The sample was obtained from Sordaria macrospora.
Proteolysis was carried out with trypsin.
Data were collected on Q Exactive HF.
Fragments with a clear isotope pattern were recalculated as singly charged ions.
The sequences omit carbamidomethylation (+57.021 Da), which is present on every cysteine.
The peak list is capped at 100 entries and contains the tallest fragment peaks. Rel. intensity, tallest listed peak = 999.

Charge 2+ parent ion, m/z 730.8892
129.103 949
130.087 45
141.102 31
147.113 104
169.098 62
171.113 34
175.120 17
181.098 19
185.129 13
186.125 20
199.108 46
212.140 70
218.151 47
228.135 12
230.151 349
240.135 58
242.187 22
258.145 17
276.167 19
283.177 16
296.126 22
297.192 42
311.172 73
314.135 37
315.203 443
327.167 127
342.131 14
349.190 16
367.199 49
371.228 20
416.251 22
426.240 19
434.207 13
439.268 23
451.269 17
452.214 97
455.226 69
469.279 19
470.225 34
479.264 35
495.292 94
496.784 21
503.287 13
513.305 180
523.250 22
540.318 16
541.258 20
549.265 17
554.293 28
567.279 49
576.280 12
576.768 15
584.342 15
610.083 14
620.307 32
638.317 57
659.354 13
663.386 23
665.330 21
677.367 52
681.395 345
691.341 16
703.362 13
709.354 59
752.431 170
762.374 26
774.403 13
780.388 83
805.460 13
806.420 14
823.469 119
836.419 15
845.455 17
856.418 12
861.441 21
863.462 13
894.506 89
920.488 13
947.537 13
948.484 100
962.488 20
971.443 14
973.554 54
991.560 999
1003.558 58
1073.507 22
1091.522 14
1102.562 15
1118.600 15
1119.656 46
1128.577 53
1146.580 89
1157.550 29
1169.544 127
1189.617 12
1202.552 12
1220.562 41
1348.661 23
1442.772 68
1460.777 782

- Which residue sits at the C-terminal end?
  The residue is lysine (K).

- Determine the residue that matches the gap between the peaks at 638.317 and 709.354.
  The spacing of 71.037 matches alanine (A), whose residue mass is 71.037.

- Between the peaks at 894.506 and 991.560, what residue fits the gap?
  For a gap of 97.054, the match is proline (P), with residue mass 97.053.

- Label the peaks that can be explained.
  * 129.103 = y1-H2O
* 130.087 = y1-NH3
* 141.102 = int. PA-CO
* 147.113 = y1
* 169.098 = int. PA
* 171.113 = int. PT-CO
* 181.098 = int. PT-H2O
* 199.108 = int. PT
* 212.140 = int. TK-H2O
* 218.151 = y2
* 230.151 = int. TK
* 240.135 = int. PAA
* 297.192 = y3-H2O
* 311.172 = int. PAAA
* 314.135 = a3
* 315.203 = y3
* 342.131 = b3
* 367.199 = int. PAPT
* 416.251 = y4
* 452.214 = b4-H2O
* 470.225 = b4
* 479.264 = int. PAAAPA
* 495.292 = y5-H2O
* 513.305 = y5
* 549.265 = b5-H2O
* 567.279 = b5
* 584.342 = y6
* 620.307 = b6-H2O
* 638.317 = b6
* 663.386 = y7-H2O
* 681.395 = y7
* 691.341 = b7-H2O
* 709.354 = b7
* 752.431 = y8
* 762.374 = b8-H2O
* 780.388 = b8
* 805.460 = y9-H2O
* 823.469 = y9
* 894.506 = y10
* 920.488 = a10
* 948.484 = b10
* 973.554 = y11-H2O
* 991.560 = y11
* 1119.656 = y12
* 1128.577 = b12-H2O
* 1146.580 = b12
* 1460.777 = p

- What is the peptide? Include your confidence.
  1. [Gln->pyro-Glu]-QETKPAAAPAPTPAK (0.99)

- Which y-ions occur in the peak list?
  y1, y2, y3, y4, y5, y6, y7, y8, y9, y10, y11 and y12.

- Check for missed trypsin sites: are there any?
  No site was missed.